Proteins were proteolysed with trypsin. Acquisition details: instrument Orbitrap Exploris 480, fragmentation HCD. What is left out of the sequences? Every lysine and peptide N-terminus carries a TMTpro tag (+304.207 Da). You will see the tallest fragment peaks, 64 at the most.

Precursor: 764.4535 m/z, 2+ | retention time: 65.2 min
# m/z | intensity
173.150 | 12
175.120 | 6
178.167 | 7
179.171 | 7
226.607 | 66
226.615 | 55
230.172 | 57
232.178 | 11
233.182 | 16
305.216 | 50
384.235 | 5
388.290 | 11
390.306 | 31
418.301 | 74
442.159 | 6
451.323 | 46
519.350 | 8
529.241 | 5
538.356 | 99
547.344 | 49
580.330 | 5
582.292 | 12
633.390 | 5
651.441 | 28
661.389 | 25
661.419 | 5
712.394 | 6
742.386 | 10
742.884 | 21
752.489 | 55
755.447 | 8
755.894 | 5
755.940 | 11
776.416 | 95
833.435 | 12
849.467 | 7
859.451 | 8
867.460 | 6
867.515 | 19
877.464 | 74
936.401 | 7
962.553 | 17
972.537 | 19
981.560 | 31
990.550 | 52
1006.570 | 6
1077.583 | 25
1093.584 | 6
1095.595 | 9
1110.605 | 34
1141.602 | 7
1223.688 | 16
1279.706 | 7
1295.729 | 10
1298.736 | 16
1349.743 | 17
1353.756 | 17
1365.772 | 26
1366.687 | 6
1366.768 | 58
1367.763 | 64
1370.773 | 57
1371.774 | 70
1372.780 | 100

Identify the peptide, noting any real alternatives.
1) LENDTISK, 99%

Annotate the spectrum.
- 451.323: y1
- 538.356: y2
- 651.441: y3
- 752.489: y4
- 867.515: y5
- 981.560: y6
- 1110.605: y7
- 418.301: b1
- 547.344: b2
- 661.389: b3
- 776.416: b4
- 877.464: b5
- 990.550: b6
- 1077.583: b7
- 1093.584: y7-17
- 859.451: b5-18
- 972.537: b6-18
- 390.306: a1
- 519.350: a2
- 633.390: a3
- 849.467: a5
- 962.553: a6
- 755.447: precursor-18^2
- 755.940: precursor-17^2
- 305.216: tag ion